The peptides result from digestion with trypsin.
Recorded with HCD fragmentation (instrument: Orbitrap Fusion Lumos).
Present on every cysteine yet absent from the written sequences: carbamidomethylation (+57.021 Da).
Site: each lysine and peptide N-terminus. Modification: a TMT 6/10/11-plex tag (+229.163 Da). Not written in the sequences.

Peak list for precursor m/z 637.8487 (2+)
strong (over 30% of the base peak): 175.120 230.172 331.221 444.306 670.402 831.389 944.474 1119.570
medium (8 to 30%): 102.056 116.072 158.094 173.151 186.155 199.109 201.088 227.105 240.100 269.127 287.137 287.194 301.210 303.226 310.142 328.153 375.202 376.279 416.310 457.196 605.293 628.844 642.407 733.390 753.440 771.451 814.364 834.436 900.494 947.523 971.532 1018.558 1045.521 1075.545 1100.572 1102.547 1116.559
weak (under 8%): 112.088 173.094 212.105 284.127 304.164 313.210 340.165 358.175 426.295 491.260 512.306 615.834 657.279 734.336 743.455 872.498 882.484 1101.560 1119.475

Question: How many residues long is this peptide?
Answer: 9 amino acid residues.

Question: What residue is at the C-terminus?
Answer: R, arginine.

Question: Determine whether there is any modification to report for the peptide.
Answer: No, none.

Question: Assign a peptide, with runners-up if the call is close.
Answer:
* TLPETEAER, probability 0.99

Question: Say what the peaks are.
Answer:
102.06 → immonium E
112.09 → immonium R-NH3
158.09 → y1-NH3
173.09 → int. EA-CO
175.12 → y1
199.11 → int. PE-CO
201.09 → int. EA
227.11 → int. PE
230.17 → tag ion
287.14 → y2-NH3
303.23 → a1
304.16 → y2
310.14 → int. PET-H2O
328.15 → int. PET
331.22 → b1
358.18 → y3-NH3
375.20 → y3
416.31 → a2
426.30 → b2-H2O
444.31 → b2
457.20 → int. PETE
605.29 → y5
628.84 → prec-H2O++
642.41 → a4
657.28 → int. PETEAE
670.40 → b4
734.34 → y6
743.46 → a5
753.44 → b5-H2O
771.45 → b5
814.36 → y7-NH3
831.39 → y7
872.50 → a6
882.48 → b6-H2O
900.49 → b6
944.47 → y8
971.53 → b7
1100.57 → b8

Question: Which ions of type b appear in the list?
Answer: b1, b2, b4, b5, b6, b7 and b8.

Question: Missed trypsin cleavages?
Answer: The peptide contains none.